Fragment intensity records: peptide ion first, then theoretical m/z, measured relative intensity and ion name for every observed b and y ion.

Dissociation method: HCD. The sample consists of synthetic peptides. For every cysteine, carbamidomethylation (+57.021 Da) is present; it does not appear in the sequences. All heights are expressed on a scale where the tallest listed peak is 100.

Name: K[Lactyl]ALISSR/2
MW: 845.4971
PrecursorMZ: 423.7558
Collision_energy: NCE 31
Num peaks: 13
175.12 45 y1
231.64 1 y4²⁺
262.15 12 y2
272.16 42 b2
288.18 3 y5²⁺
323.70 1 y6²⁺
349.18 42 y3
385.24 31 b3
462.27 41 y4
498.33 2 b4
575.35 100 y5
585.36 1 b5
646.39 55 y6

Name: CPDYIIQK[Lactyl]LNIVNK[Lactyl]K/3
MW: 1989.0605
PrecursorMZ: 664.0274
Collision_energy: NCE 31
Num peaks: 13
147.11 12 y1
337.22 1 y5²⁺
347.23 50 y2
461.27 51 y3
550.84 2 y8²⁺
560.34 100 y4
673.42 38 y5
762.35 3 b6
765.41 4 b12²⁺
787.47 96 y6
822.43 1 b13²⁺
900.55 39 y7
1100.67 10 y8

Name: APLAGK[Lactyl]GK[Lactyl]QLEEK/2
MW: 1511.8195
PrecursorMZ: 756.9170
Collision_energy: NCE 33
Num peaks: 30
147.11 18 y1
169.10 66 b2
276.16 21 y2
282.18 60 b3
353.22 31 b4
405.20 13 y3
410.24 5 b5
434.25 3 b8²⁺
498.28 1 b9²⁺
518.28 19 y4
552.30 2 y8²⁺
580.81 3 y9²⁺
610.36 11 b6
616.33 5 y10²⁺
646.34 16 y5
667.38 2 b7
672.87 4 y11²⁺
721.40 47 y12²⁺
846.46 10 y6
867.49 6 b8
903.48 66 y7
995.55 8 b9
1103.59 22 y8
1108.64 3 b10
1160.62 98 y9
1231.65 100 y10
1237.68 3 b11
1344.74 39 y11
1366.72 2 b12
1441.79 3 y12

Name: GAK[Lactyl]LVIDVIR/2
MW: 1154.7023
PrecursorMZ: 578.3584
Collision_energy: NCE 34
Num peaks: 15
129.07 7 b2
175.12 18 y1
288.20 4 y2
329.18 91 b3
387.27 25 y3
414.27 3 y7²⁺
442.27 8 b4
502.30 18 y4
514.33 2 y8²⁺
541.33 3 b5
615.38 55 y5
654.42 1 b6
714.45 100 y6
827.53 94 y7
1027.65 11 y8

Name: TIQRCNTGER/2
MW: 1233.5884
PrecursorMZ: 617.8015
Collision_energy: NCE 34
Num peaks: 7
175.12 100 y1
215.14 25 b2
304.16 10 y2
343.20 37 b3
499.30 12 b4
892.41 21 y7
931.44 20 b8